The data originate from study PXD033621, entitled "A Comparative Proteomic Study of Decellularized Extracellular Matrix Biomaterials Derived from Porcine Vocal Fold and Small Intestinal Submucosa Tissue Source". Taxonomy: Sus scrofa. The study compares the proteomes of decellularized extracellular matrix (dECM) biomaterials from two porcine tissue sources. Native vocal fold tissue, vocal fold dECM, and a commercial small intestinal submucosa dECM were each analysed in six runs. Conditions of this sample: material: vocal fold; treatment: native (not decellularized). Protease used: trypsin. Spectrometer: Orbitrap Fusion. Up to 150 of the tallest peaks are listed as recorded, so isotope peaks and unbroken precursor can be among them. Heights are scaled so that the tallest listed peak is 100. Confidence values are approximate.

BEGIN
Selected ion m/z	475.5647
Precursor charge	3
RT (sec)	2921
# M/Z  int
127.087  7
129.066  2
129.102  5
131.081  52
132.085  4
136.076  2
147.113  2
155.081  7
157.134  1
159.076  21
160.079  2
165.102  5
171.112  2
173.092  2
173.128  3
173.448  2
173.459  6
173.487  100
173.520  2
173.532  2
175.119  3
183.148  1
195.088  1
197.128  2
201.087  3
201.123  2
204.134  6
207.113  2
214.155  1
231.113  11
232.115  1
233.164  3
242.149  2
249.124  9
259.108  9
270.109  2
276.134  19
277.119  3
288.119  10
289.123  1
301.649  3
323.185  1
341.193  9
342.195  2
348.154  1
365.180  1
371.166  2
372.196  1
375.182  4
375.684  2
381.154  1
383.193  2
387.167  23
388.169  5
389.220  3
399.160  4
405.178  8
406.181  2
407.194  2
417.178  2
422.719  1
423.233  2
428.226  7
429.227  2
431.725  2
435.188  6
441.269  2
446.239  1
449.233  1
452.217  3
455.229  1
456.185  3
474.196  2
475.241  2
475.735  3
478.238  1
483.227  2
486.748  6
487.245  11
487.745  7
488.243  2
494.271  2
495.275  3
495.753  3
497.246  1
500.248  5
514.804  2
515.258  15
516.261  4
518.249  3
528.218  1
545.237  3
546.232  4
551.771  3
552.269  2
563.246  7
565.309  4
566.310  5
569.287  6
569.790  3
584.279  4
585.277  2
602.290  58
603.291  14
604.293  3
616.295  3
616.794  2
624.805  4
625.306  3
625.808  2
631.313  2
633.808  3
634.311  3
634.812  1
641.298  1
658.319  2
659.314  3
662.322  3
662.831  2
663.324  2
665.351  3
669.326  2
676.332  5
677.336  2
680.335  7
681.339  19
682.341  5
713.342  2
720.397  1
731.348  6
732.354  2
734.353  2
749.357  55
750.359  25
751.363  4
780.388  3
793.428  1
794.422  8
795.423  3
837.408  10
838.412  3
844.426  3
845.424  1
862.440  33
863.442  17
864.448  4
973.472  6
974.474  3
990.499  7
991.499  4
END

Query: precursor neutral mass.
1423.672 Da. Working: subtract the proton mass 1.00728 from the m/z, then multiply by 3.

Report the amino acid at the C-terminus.
It is lysine (K).

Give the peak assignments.
y1 +K 147.113, y2 +G 204.134, y3 +H 341.193, y4 +S 428.226, y5 +S 515.258, y6 +S 602.290, y6^2+ 301.649, y7 +F 749.357, y7^2+ 375.182, y8 +L 862.440, y8^2+ 431.725, y9 +Q 990.499, y9^2+ 495.753, y10^2+ +F 569.287, y11^2+ +E 633.808, y12^2+ +A 669.326, b2 +SA 159.076, b3 +E 288.119, b4 +F 435.188, b5 +Q 563.246, b6 +L 676.332, y1-H2O 129.102, y3-H2O 323.185, y5-H2O 497.246, y5-H2O^2+ 249.124, y6-H2O 584.279, y7-H2O 731.348, y8-H2O 844.426, y8-H2O^2+ 422.719, y9-NH3 973.472, y9-H2O^2+ 486.748, y9-NH3^2+ 487.245, y11-H2O^2+ 624.805, b3-H2O 270.109, b4-H2O 417.178, b5-H2O 545.237, b6-H2O 658.319, a2 131.081, a4 407.194, AE-CO internal 173.092, HG internal 195.088, AE internal 201.087, QL-CO internal 214.155, QL internal 242.149, EF-H2O internal 259.108, FQ internal 276.134, EF internal 277.119, AEF internal 348.154, EFQ-H2O internal 387.167, FQL internal 389.220, SSSH internal 399.160, EFQ internal 405.178, a2 isotope 132.085, b2 isotope 160.079, b3 isotope 289.123, y3 isotope 342.195, y7^2+ isotope 375.684, EFQ-H2O internal isotope 388.169, EFQ internal isotope 406.181, y4 isotope 429.227, y9-NH3^2+ isotope 487.745, y9-NH3^2+ 2nd isotope 488.243, y5 isotope 516.261, y10^2+ isotope 569.790, y6-H2O isotope 585.277, y6 isotope 603.291, y6 2nd isotope 604.293, y11-H2O^2+ isotope 625.306, y11-H2O^2+ 2nd isotope 625.808, y11^2+ isotope 634.311, y11^2+ 2nd isotope 634.812, b6 isotope 677.336, y7-H2O isotope 732.354, y7 isotope 750.359, y7 2nd isotope 751.363, y8-H2O isotope 845.424, y8 isotope 863.442, y8 2nd isotope 864.448, y9-NH3 isotope 974.474, y9 isotope 991.499

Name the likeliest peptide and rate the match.
SAEFQLFSSSHGK - near certain, 99%
Likely co-fragmented peptide: GPIDAAFTR [z=2] - b2 155.081, y1 175.119, b4 383.193, y3 423.233, y4 494.271, y5 565.309, y6 680.335